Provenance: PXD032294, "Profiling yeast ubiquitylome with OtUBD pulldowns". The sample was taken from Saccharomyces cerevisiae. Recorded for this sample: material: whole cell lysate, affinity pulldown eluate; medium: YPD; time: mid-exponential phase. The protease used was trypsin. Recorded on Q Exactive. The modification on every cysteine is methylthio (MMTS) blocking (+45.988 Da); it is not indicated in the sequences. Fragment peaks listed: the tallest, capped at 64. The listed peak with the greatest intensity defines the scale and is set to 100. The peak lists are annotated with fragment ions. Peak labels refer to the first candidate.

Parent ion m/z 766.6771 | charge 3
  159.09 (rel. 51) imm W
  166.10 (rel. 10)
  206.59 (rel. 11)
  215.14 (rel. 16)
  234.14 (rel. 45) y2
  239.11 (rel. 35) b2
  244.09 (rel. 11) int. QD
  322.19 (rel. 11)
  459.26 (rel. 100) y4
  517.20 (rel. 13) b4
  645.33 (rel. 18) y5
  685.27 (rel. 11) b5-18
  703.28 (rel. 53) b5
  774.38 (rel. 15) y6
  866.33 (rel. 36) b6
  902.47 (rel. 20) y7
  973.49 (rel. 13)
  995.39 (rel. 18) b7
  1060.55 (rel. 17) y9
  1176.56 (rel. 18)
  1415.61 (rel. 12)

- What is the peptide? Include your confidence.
  1. HTDYWYEQDSAKEWPQSK 0.99

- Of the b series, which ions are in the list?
  b2, b4, b5, b6 and b7.

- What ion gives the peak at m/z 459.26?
  The annotation at m/z 459.26 is y4, which stands for the last 4 residues (PQSK), charge 1+.

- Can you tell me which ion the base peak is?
  The peak at m/z 459.26 is the ion y4, which here means the last 4 residues (PQSK), charge 1+.